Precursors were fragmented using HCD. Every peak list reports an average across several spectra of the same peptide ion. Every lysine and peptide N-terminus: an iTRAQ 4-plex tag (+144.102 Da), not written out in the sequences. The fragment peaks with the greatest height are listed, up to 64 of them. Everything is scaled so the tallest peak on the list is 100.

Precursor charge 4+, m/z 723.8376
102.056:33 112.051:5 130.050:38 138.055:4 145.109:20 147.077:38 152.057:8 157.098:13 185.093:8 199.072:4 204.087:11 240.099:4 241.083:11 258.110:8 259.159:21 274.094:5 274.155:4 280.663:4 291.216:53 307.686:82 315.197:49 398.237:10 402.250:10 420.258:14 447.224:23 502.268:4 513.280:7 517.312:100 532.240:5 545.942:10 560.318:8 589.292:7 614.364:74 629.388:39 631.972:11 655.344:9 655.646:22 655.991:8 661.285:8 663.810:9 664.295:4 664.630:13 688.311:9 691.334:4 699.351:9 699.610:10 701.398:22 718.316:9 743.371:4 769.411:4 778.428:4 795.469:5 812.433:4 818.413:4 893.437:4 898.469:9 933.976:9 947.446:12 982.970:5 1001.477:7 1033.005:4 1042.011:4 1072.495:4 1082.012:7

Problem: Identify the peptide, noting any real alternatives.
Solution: EKT[+79.9663]PS[+79.9663]PKEEDEEAESPPEK [0.99]

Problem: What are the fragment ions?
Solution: y1 = 291.22; y2 = 420.26; y3 = 517.31; y3++ = 259.16; y4 = 614.36; y4++ = 307.69; y5 = 701.40; b1 = 274.16; b12+++ = 664.63; b13+++ = 688.31; y2-H2O = 402.25; y6-H2O = 812.43; b3-H3PO4 = 629.39; b3-H3PO4++ = 315.20; b5-H3PO4 = 893.44; b5-H3PO4++ = 447.22; b10-H3PO4++ = 818.41; b12-H3PO4++ = 947.45; b13-H3PO4++ = 982.97; p-H3PO4++++ = 699.35; internal-SP-CO = 157.10; internal-SP = 185.09; internal-PKEED = 743.37; immonium E = 102.06; whole tag = 145.11; p-H3PO4++++ M+1 = 699.61

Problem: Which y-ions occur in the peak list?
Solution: y1, y2, y3, y4 and y5.

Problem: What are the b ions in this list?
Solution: b1, b12 and b13.

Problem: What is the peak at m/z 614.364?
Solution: m/z 614.364 is labelled y4, which refers to the last 4 residues (PPEK), charge 1+.